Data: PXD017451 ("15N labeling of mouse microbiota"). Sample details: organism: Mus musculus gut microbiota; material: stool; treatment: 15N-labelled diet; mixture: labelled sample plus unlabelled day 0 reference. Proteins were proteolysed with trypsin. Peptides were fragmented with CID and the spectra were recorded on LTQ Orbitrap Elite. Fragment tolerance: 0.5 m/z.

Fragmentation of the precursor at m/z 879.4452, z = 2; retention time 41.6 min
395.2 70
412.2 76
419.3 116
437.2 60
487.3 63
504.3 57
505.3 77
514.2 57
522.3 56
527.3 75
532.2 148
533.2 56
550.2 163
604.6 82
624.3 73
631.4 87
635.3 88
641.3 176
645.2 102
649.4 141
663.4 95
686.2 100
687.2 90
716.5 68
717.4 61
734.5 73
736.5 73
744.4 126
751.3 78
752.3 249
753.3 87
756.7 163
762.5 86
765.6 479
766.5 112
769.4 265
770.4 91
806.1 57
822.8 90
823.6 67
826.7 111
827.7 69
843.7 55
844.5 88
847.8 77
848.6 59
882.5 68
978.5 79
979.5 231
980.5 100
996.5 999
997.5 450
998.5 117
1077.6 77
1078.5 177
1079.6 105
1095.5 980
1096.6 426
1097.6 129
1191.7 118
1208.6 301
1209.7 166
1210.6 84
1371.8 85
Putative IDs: {"IDGTYIVNLQNDQHK": 0.99}
Monoisotopic mass: 1756.8744 Da | Precursor mass error: +0.8 ppm | Bond coverage: 10 of 14 | Precursor neutral mass: 1756.876 Da | Stretches of unproven order: I1-D2, G3-T4, Q13-K15
Explained peaks: y3 412.2, y4 527.3, y5 641.3, y6 769.4, y7 882.5, y8 996.5, y9 1095.5, y10 1208.6, y11 1371.8, y13^2 765.6, b5 550.2, b6 663.4, b7 762.5, y3-NH3 395.2, y5-NH3 624.3, y6-H2O 751.3, y6-NH3 752.3, y8-H2O 978.5, y8-NH3 979.5, y9-H2O 1077.6, y9-NH3 1078.5, y10-NH3 1191.7, b5-H2O 532.2, b7-H2O 744.4, a5 522.3, a6 635.3, a7 734.5, y6-NH3 iso1 753.3, y6 iso1 770.4, y8-NH3 iso1 980.5, y8 iso1 997.5, y9-NH3 iso1 1079.6, y9 iso1 1096.6, y10 iso1 1209.7